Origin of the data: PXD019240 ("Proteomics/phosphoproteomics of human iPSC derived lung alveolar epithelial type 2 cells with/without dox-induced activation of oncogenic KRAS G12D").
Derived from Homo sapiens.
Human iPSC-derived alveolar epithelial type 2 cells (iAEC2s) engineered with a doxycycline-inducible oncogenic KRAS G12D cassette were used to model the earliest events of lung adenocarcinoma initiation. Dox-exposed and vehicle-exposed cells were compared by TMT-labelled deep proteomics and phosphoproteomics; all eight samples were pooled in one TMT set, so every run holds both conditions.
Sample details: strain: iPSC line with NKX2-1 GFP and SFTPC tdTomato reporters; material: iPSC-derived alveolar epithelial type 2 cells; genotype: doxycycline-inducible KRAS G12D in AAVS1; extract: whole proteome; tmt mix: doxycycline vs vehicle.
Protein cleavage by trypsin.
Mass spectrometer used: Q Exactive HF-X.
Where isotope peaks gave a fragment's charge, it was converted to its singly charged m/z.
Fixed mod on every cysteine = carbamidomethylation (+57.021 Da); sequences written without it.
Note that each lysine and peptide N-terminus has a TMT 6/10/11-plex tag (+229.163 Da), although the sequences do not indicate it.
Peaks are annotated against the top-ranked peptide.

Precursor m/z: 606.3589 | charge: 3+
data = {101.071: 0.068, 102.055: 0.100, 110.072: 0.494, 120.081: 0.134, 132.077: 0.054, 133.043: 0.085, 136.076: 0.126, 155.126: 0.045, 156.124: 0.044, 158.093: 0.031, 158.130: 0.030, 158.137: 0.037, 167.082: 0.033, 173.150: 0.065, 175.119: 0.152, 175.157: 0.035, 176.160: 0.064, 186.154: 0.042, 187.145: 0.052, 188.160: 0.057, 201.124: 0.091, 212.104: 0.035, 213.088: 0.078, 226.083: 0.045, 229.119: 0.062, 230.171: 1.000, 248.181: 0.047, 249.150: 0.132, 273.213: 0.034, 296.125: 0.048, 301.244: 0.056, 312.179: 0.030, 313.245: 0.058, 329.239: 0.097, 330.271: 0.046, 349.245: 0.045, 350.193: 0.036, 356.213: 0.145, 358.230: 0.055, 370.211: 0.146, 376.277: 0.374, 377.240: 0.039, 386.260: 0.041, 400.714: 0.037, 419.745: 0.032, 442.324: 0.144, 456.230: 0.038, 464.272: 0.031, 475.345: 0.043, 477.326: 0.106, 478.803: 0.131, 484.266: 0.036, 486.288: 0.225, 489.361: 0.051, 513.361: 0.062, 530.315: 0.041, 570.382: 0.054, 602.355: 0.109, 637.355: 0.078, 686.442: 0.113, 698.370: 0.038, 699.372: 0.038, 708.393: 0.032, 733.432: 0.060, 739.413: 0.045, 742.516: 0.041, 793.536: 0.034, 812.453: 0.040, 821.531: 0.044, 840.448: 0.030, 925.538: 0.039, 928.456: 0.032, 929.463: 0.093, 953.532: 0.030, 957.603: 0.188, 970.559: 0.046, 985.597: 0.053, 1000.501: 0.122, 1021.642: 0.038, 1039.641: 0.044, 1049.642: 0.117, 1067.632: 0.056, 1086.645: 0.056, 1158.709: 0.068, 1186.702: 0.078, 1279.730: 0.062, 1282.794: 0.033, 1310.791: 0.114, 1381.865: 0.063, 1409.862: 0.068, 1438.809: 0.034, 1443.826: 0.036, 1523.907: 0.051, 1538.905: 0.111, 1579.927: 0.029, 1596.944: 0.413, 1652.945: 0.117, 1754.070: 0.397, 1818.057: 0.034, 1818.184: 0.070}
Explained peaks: y1 at 376.277, y2 at 475.345, y4 at 686.442, b1 at 377.240, b2 at 464.272, b3 at 821.531, b5-64 at 1067.632, a1 at 349.245, a3 at 793.536, imm F at 120.081, imm Y at 136.076, cleaved tag at 230.171
Best match: FSKYM[Oxidation]PNVK (confidence 90%)
Molecular formula: C76[13C]12H140N15[15N]3O20S | Calculated monoisotopic mass: 1816.0526 Da | Precursor mass error: +1.3 ppm | From protein: Spliceosome RNA helicase DDX39B (DDX39B, Q13838) | Precursor neutral mass: 1816.055 Da